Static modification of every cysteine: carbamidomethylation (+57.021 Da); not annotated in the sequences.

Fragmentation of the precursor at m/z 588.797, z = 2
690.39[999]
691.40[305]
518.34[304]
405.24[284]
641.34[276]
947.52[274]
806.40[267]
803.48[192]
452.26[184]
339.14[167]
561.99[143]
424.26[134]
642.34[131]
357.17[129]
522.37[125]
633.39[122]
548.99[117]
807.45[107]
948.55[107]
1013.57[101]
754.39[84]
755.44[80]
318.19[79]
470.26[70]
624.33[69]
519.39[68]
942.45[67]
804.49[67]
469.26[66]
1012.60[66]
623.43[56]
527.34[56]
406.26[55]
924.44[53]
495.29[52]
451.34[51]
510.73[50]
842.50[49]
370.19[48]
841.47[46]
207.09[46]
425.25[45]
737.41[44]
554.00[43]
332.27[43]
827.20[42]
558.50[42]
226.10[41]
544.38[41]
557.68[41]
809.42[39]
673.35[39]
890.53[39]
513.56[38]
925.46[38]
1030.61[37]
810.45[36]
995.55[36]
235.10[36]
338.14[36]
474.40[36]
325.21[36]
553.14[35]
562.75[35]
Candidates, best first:
1) QTGSLGDISGNK | very high
Modified residues: none | Formula: C47H81N15O20 | Calculated mass: 1175.5782 Da | Explained intensity: 59% | Bond coverage: 8 of 11 | Protein match: Large ribosomal subunit protein uL3 (rplC, Q601L5) | Position in protein: 143-154 | Observed mass: 1175.579 Da | Order not shown by the fragments: Q1-T2, G10-K12
Fragment assignments:
318.19: y3
357.17: b4-NH3
405.24: y4
406.26: y4 isotope
469.26: b5-H2O
470.26: b5-NH3
518.34: y5
519.39: y5 isotope
527.34: b6-NH3
544.38: b6
633.39: y6
641.34: b7-H2O
673.35: y7-NH3
690.39: y7
691.40: y7 isotope
754.39: b8-H2O
803.48: y8
804.49: y8 isotope
841.47: b9-H2O
842.50: b9-NH3
890.53: y9
947.52: y10
948.55: y10 isotope
1012.60: b11-H2O
1013.57: b11-NH3

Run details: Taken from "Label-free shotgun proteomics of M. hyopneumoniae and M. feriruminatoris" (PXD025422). Species in the dataset: Mesomycoplasma hyopneumoniae 232 and Mycoplasma feriruminatoris. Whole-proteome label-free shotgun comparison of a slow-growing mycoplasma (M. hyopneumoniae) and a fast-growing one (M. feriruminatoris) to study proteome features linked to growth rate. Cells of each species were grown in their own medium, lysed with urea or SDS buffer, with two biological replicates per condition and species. Sample details: strain: 232; material: cells; medium: Hayflick medium without glucose with 0.5% sodium pyruvate; time: 48 h growth. The proteins underwent trypsin digestion. Which instrument and fragmentation? LTQ Orbitrap Velos and CID. MS2 resolution: low (0.5 m/z tolerance).